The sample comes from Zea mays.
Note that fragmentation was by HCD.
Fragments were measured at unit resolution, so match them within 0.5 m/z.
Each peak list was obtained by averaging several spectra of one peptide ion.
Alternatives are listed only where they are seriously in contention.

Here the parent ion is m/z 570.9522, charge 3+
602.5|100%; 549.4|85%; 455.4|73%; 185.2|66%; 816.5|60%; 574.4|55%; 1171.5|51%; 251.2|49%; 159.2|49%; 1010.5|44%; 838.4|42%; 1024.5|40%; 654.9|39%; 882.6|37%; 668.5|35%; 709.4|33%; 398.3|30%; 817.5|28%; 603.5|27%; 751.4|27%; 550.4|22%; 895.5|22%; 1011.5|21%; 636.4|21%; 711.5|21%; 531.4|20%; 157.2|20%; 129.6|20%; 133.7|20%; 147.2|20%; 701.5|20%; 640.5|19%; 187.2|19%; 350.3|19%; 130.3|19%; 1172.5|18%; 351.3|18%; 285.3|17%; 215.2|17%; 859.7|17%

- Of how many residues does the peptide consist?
  Residue count: 14.

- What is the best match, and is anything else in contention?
  RAVQFVDWC[Carbamidomethyl]PTGFK
Reliability: 0.99

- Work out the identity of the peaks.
  y1 = 147.2; immonium W = 159.2; b4 = 455.4; y5-H2O = 531.4; y5 = 549.4; y5 M+1 = 550.4; a5 = 574.4; b5 = 602.5; b5 M+1 = 603.5; b6 = 701.5; y6 = 709.4; b7 = 816.5; b7 M+1 = 817.5; y7 = 895.5; y8 = 1010.5; y8 M+1 = 1011.5